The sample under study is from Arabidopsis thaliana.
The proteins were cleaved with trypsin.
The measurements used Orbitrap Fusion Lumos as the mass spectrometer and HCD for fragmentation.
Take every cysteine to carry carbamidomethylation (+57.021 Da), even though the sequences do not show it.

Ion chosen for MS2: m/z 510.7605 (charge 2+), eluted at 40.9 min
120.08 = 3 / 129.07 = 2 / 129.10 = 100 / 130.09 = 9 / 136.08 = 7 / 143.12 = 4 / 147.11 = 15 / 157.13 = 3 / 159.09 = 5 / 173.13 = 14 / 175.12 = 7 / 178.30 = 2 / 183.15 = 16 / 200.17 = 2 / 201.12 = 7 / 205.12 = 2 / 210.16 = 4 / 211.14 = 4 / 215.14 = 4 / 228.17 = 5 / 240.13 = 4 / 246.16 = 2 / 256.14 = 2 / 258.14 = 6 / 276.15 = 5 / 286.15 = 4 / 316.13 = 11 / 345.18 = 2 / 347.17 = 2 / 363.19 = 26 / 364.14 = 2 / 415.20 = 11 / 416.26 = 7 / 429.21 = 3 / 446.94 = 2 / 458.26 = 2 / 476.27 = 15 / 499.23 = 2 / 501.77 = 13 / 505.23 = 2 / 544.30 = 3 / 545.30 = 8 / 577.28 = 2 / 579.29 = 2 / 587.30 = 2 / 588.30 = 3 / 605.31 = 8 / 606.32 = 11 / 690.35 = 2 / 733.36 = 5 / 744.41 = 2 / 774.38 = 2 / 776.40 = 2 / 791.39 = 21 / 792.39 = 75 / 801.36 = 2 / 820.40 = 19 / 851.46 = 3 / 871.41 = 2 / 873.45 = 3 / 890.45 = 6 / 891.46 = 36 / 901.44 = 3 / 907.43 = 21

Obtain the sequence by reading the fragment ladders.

Since the precursor at m/z 510.7605 has charge 2+, its neutral mass is 1019.506 Da.

y series, C-terminal residue first, counted from water plus a proton (19.018):
y1 175.12: +156.10 = R
y2 246.16: +71.04 = A
y4 416.26: +170.10 = a gap consistent with A + V, or G + L/I
y5 545.30: +129.04 = E
y7 733.36: +188.06 = a gap consistent with G + M, or S + T
y8 820.40: +87.04 = S
y9 907.43: +87.03 = S
MH+ - last y ion: 113.08 = L/I

b-ion ladder, read starting at the N-terminus, from a single proton (1.007):
b2 201.12: +200.11 = a gap consistent with L/I + S, or T + V
b4 345.18: +144.06 = a gap consistent with G + S

Between the cleavages of b 345.18 and y 733.36, by the precursor mass: 57.02 = G
Between the cleavages of b 345.18 and y 545.30, by the precursor mass: 131.04 = M

Together the steps give LSSGME[170.10 Da]AR, with each open stretch written as its mass. I and L are not distinguished.

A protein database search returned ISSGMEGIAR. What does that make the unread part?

Gap 170.10 -> GI (170.106)
Its calculated mass is 1019.507 Da, and the precursor gives 1019.506.

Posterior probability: 99%
Fragment assignments: 173.13 a2, 175.12 y1, 201.12 b2, 246.16 y2, 345.18 b4, 416.26 y4, 545.30 y5, 733.36 y7, 820.40 y8, 907.43 y9
Further peaks fit a co-eluting peptide: KVWEISEK, 2+, precursor 509.78. Ions: 147.11 y1, 228.17 b2, 276.15 y2, 363.19 y3, 476.27 y4, 605.31 y5, 791.39 y6